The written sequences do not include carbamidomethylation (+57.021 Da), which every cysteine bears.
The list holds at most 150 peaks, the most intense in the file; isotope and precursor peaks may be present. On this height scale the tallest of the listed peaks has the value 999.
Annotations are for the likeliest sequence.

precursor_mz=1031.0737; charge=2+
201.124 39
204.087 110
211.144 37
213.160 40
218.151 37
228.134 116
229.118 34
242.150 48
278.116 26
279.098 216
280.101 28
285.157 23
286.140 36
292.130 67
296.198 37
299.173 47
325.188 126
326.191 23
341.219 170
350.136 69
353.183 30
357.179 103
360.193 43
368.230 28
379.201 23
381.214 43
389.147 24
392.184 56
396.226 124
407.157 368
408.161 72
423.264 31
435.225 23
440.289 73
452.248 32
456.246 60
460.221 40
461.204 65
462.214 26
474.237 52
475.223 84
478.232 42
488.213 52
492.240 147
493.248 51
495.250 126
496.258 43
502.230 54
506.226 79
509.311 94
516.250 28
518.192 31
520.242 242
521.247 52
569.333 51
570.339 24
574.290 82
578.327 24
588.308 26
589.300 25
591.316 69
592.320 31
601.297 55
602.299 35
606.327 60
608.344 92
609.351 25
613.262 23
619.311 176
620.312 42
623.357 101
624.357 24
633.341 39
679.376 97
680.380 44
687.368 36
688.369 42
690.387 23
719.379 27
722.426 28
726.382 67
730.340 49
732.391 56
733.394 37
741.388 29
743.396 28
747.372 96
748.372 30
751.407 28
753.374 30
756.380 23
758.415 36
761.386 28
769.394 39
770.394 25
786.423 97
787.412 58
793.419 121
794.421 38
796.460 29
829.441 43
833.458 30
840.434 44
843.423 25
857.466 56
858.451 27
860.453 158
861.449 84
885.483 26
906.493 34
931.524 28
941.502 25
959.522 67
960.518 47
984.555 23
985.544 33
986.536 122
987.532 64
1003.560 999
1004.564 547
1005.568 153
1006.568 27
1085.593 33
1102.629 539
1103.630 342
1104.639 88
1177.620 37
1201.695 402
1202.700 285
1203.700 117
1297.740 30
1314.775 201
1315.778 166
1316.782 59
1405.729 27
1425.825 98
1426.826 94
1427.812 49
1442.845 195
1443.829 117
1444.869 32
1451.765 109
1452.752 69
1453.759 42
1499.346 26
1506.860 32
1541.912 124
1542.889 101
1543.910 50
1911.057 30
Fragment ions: {"218.151": "y2", "381.214": "y3", "608.344": "y5", "679.376": "y6", "793.419": "y7", "1003.560": "y9", "1102.629": "y10", "1201.695": "y11", "1314.775": "y12", "1442.845": "y13", "1541.912": "y14", "292.130": "b3", "407.157": "b4", "520.242": "b5", "619.311": "b6", "747.372": "b7", "860.453": "b8", "959.522": "b9", "201.124": "y2-NH3", "478.232": "y4-NH3", "591.316": "y5-NH3", "986.536": "y9-NH3", "1085.593": "y10-NH3", "1425.825": "y13-NH3", "389.147": "b4-H2O", "502.230": "b5-H2O", "601.297": "b6-H2O", "730.340": "b7-NH3", "843.423": "b8-NH3", "941.502": "b9-H2O", "719.379": "a7", "931.524": "a9", "211.144": "internal-PL", "213.160": "internal-IV", "228.134": "internal-VQ", "229.118": "internal-DI", "242.150": "internal-QL", "278.116": "internal-NY", "279.098": "internal-YD", "296.198": "internal-VVP", "299.173": "internal-LNA", "325.188": "internal-PLN", "341.219": "internal-IVQ", "350.136": "internal-AYD", "392.184": "internal-YDI", "396.226": "internal-PLNA", "440.289": "internal-VQLV", "456.246": "internal-DIVQ", "509.311": "internal-PLNAL", "623.357": "internal-PLNALN", "280.101": "internal-YD 13C", "326.191": "internal-PLN 13C", "408.161": "b4 13C", "521.247": "b5 13C", "592.320": "y5-NH3 13C", "602.299": "b6-H2O 13C", "609.351": "y5 13C", "620.312": "b6 13C", "624.357": "internal-PLNALN 13C", "680.380": "y6 13C", "748.372": "b7 13C", "794.421": "y7 13C", "861.449": "b8 13C", "960.518": "b9 13C", "987.532": "y9-NH3 13C", "1004.564": "y9 13C", "1005.568": "y9 13C2", "1006.568": "y9 13C3", "1103.630": "y10 13C", "1104.639": "y10 13C2", "1202.700": "y11 13C", "1203.700": "y11 13C2", "1315.778": "y12 13C", "1316.782": "y12 13C2", "1426.826": "y13-NH3 13C"}
Interpretation: GAYDIVQLVVPLNALNYAK, probability 0.99
Elemental formula: C96H153N23O27; Mass error: +1.1 ppm; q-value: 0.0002; Residues the ladder does not order: G1-Y3, P11-L12, L15-N16, A18-K19

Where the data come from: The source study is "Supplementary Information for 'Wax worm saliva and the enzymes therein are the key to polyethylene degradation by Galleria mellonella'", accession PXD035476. The sample was prepared from Galleria mellonella. Recorded for this sample: material: saliva; time: larva; medium: beeswax. Protein digestion was performed with trypsin. The spectra were recorded on Q Exactive HF.